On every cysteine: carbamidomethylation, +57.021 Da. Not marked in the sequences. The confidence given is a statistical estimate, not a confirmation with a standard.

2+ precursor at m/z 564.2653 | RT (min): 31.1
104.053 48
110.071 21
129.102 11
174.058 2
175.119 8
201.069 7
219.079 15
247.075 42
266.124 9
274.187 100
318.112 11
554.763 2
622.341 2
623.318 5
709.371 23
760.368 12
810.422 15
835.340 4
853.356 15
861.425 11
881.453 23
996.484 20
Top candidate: MDATSTTTTAK
Confidence in the match: almost certain, 99%
Modifications: none | Precursor mass error: -1.4 ppm | Explained intensity: 52% | Bond coverage: 5 of 10 | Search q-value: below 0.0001 | From protein: Gamma-aminobutyrate permease (gabP-II, Q88JV4) | Location: 1-11 | Taxon: Pseudomonas putida | Measured neutral mass: 1126.516 Da | Order not fixed by the main ion series: T6-K11
Fragment annotation: 622.341 is y6, 709.371 is y7, 810.422 is y8, 881.453 is y9, 996.484 is y10, 247.075 is b2, 318.112 is b3, 129.102 is y1-18, 219.079 is a2, 104.053 is M immonium

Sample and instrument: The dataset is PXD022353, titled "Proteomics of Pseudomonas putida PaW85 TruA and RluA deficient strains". Sample: Pseudomonas putida KT2440. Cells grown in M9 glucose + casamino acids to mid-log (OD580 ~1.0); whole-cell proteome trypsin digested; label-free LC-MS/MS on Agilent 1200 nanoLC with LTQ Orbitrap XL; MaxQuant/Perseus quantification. Recorded for this sample: strain: PaW85 (KT2440 isogenic); material: whole cells; genotype: rluA deletion; medium: M9 glucose + casamino acids; time: mid-log phase. Peptides were produced with trypsin as the protease. Data acquired on LTQ Orbitrap XL.